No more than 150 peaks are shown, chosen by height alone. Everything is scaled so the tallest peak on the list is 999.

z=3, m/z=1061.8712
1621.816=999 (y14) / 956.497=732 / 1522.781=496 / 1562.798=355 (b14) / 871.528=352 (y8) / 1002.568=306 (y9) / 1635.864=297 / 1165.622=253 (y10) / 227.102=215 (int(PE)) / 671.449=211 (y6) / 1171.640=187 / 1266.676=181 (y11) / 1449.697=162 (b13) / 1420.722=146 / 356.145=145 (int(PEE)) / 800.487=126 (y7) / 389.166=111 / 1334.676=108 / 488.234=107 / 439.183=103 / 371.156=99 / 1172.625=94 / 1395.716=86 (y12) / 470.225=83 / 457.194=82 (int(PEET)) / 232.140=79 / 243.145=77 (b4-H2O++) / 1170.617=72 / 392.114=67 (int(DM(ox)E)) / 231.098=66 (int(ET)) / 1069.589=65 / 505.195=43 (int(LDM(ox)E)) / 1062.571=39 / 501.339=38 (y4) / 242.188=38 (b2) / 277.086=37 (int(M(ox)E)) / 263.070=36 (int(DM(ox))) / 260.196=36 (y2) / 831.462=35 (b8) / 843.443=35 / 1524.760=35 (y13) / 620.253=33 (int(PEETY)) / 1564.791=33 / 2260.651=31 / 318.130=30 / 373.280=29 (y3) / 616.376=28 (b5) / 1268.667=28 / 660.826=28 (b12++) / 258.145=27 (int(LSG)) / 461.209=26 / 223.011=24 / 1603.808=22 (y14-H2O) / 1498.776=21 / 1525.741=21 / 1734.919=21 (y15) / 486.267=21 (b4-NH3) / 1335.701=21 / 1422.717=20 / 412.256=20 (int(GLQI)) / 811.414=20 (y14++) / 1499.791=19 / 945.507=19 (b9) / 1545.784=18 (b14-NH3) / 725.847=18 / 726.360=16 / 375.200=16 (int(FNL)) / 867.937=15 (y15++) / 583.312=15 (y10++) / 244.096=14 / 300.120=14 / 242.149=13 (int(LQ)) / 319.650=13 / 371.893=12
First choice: IKFNLSGANLDM(ox)ELPEETYMAEGLQIIK, 99%
Mods: oxidation on M12
Molecular formula: C141H227N33O46S2
Theoretical neutral mass: 3182.5879 Da
Share of listed intensity explained: 57%
Backbone bonds with an ion: 18 of 27
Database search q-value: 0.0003
From protein: Peptidyl-prolyl cis-trans isomerase (NVIE_012080, A0A060HPH9)
Location: 165-192
Species: Nitrososphaera viennensis
Precursor neutral mass: 3182.592 Da
Order not fixed by the main ion series: I1-K2, F3-L5, S6-A8, L10-M12, G23-L24, I27-K28

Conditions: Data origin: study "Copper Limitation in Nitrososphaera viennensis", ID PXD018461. The specimen is from Nitrososphaera viennensis EN76. Sample conditions: strain: EN76; material: cells; treatment: copper limitation (TETA chelator); time: 13 days; extract: TRIzol protein extract. Proteins were subjected to digestion with trypsin. The data come from Q Exactive Plus. Fragment peaks have been charge-reduced to 1+ wherever their charge could be determined.